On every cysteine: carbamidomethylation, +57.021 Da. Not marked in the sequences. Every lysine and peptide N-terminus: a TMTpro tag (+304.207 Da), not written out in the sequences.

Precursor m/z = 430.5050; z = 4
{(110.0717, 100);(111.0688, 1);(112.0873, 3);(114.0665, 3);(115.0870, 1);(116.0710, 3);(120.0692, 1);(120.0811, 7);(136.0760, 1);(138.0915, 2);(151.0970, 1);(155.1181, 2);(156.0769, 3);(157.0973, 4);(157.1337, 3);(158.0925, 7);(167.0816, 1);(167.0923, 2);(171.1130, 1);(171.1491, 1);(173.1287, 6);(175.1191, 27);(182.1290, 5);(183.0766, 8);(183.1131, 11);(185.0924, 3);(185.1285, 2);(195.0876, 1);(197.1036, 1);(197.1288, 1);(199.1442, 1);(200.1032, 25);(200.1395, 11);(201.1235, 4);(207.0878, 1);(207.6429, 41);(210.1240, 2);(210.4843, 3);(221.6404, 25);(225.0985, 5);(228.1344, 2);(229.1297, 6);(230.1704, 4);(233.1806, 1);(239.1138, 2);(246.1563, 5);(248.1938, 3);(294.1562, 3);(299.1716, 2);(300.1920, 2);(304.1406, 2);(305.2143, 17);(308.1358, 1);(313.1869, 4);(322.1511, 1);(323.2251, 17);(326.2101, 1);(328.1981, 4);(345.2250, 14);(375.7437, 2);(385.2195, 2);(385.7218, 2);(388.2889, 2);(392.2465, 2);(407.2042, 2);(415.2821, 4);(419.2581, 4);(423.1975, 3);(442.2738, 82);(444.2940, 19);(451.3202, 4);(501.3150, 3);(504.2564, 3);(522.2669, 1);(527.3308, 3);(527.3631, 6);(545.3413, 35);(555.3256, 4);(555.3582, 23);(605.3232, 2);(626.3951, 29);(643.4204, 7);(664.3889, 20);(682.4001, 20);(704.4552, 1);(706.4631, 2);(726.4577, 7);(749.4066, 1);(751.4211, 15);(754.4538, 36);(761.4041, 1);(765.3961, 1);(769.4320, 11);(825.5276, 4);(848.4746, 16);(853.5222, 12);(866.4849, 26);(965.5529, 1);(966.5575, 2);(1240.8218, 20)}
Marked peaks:
  110.0717 immonium H
  442.2738 b1
  754.4538 b4
  545.3413 y5
  626.3951 b3
  175.1191 y1
  866.4849 y8
  221.6404 b1++
  200.1032 int. AQ
  555.3582 b2
  664.3889 y6-H2O
  682.4001 y6
  444.2940 y4
  305.2143 tag ion
  848.4746 y8-H2O
  751.4211 y7-H2O
  345.2250 y3
  853.5222 b5
  183.1131 int. TV-H2O
  769.4320 y7
  200.1395 int. QV-CO
  158.0925 y1-NH3
  726.4577 a4
  173.1287 int. TV-CO
  527.3631 a2
  229.1297 y2-NH3
  225.0985 int. SH
  246.1563 y2
  157.0973 int. PS-CO
  201.1235 int. TV
  328.1981 y3-NH3
  313.1869 int. LAQ
  825.5276 a5
  185.0924 int. PS
  112.0873 immonium R-NH3
  527.3308 y5-H2O
  157.1337 int. LA-CO
  423.1975 int. PSHT
  185.1285 int. LA
  304.1406 int. PSH-H2O
  239.1138 int. HT
  300.1920 int. TVV
  228.1344 int. QV
  385.2195 y7++
  299.1716 int. AQV
  197.1288 int. VP
  322.1511 int. PSH
  171.1491 int. VV-CO
  167.0816 int. PS-H2O
  522.2669 int. PSHTV
  207.0878 int. SH-H2O
  197.1036 int. SH-CO
  199.1442 int. VV
  171.1130 int. VA
  965.5529 y9
Putative IDs:
#1 HLAQVPSHTVVAR 99%
Mods: only the fixed ones; Elemental formula: C70[13C]7H128N22[15N]2O20; Mass error: -0.2 ppm; Intensity explained: 79%; Bond coverage: 12 of 12; Organism: Homo sapiens; Precursor neutral mass: 1717.991 Da; Order taken from the database: none

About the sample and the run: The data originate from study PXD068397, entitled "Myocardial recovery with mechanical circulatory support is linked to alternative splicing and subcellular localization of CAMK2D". The biological source of the sample is Homo sapiens. The peptides result from digestion with trypsin. These spectra were measured on Q Exactive HF-X. Note that fragments of known charge are reported as if singly charged.